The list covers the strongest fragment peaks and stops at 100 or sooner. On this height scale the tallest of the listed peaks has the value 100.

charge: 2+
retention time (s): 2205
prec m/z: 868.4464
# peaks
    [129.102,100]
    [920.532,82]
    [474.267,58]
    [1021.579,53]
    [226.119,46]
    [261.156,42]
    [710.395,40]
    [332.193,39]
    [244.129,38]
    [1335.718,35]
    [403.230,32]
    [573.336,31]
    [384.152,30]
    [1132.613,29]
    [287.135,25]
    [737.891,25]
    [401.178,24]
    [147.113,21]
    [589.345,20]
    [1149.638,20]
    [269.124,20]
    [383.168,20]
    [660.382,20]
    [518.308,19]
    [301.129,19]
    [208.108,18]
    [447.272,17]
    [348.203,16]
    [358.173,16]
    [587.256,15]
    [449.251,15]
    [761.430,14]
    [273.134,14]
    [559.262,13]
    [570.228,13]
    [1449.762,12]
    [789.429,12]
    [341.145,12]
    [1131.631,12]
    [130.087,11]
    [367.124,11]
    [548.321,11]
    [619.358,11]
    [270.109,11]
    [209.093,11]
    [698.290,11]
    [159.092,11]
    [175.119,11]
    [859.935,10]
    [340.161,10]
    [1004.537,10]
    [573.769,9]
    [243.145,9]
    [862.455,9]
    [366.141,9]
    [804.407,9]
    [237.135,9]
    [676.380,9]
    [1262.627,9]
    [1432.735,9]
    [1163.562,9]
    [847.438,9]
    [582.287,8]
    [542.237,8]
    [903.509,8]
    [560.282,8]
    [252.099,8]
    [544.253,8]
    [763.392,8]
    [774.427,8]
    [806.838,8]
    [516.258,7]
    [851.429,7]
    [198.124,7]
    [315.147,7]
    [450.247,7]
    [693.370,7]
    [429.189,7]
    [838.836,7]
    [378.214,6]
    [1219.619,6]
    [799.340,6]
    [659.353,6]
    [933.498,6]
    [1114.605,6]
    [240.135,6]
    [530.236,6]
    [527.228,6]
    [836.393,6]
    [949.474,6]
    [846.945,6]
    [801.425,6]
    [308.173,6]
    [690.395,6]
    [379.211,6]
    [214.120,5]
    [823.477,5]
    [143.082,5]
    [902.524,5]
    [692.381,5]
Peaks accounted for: {"y1 +K": 147.113, "y2 +N": 261.156, "y3 +A": 332.193, "y4 +A": 403.230, "y5 +A": 474.267, "y6 +V": 573.336, "y7 +H": 710.395, "y8 +L": 823.477, "y9 +P": 920.532, "y10 +T": 1021.579, "y11 +Q": 1149.638, "y12 +W": 1335.718, "y13 +N": 1449.762, "y14^2 +K": 789.429, "b2 +[Carbamyl]-DK": 287.135, "b3 +N": 401.178, "b4 +W": 587.256, "b9": 1163.562, "b9^2": 582.287, "b10 +V": 1262.627, "y1-H2O": 129.102, "y1-NH3": 130.087, "y2-H2O": 243.145, "y2-NH3": 244.129, "y7-NH3": 693.370, "y9-NH3": 903.509, "y11-H2O": 1131.631, "y11-NH3": 1132.613, "y12-H2O^2": 659.353, "y13-NH3": 1432.735, "b2-H2O": 269.124, "b2-NH3": 270.109, "b3-H2O": 383.168, "b3-NH3": 384.152, "b4-NH3": 570.228, "b5-NH3": 698.290, "b6-NH3": 799.340, "b9-NH3^2": 573.769, "a4": 559.262, "precursor-NH3^2": 859.935, "int. AA": 143.082, "int. AAA": 214.120, "int. HV": 237.135, "int. NW-CO": 273.134, "int. NW": 301.129, "int. HVA": 308.173, "int. WQ": 315.147, "int. PLH": 348.203, "int. HVAA": 379.211, "int. NWQ": 429.189, "int. PLHV": 447.272, "int. TPLH": 449.251, "int. PLHVA": 518.308, "int. NWQT": 530.236, "int. PLHVAA": 589.345, "immonium W": 159.092}
Candidates, best first:
- [Carbamyl]-DKNWQTPLHVAAANK | confident, 99%
Mods: carbamylation on the N-terminus
Elemental formula: C76H118N24O23
Calculated monoisotopic mass: 1734.8802 Da
Protein: Serine/threonine-protein phosphatase 6 regulatory ankyrin repeat subunit B (ANKRD44, Q8N8A2)
Position in protein: 104-118
Precursor neutral mass: 1734.878 Da
Residues whose order the peaks leave open: none

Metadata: Taxon: Homo sapiens. Sample conditions: clinical group: histologically normal; time: adult; material: natural killer cells; extract: basic reversed-phase peptide fractionation; method: basic reversed-phase fractionation, LTQ Orbitrap Elite; fraction: 07. Proteins were digested with trypsin. How were the ions fragmented? By HCD.